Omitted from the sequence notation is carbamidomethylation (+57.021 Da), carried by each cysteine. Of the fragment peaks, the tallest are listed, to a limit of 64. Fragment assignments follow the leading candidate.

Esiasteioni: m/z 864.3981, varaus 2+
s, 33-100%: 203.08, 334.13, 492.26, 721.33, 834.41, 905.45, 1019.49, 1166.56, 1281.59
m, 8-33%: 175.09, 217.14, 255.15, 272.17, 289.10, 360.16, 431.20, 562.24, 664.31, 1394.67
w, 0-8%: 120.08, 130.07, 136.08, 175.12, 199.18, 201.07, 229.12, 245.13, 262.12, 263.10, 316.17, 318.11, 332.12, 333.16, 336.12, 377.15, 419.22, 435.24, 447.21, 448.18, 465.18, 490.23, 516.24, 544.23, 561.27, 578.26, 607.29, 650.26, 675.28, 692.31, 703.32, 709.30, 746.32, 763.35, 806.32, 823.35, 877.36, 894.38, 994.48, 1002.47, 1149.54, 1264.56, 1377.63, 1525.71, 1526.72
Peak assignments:
175.12  y1
272.17  y2
435.24  y3
492.26  y4
607.29  y5
664.31  y6
721.33  y7
834.41  y8
905.45  y9
1019.49  y10
1166.56  y11
1281.59  y12
1394.67  y13
1525.71  y14
203.08  b2
334.13  b3
447.21  b4
562.24  b5
709.30  b6
823.35  b7
894.38  b8
255.15  y2-NH3
703.32  y7-H2O
1002.47  y10-NH3
1149.54  y11-NH3
1264.56  y12-NH3
1377.63  y13-NH3
544.23  b5-H2O
806.32  b7-NH3
877.36  b8-NH3
175.09  a2
419.22  a4
217.14  internal ML-CO
229.12  internal LD
245.13  internal ML
262.12  internal FN
263.10  internal DF
316.17  internal AML
333.16  internal FNA
336.12  internal DGY
360.16  internal MLD
377.15  internal DFN
431.20  internal AMLD
448.18  internal DFNA
490.23  internal LDFN
120.08  Imm-F
136.08  Imm-Y
1526.72  y14 M+1
Candidate peptides:
1. MAMLDFNAIGGDGYPR [0.99]
Protein: Bifunctional UDP-sugar hydrolase/5'-nucleotidase (ushA, A0A6L9JNR9); Protein positions: 495-510; Protein's organism: Photorhabdus laumondii; Order not fixed by the main ion series: M1-A2

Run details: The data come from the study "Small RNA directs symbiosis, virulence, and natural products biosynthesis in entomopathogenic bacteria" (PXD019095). Derived from Photorhabdus laumondii. Enzyme: trypsin. Instrument | Q Exactive.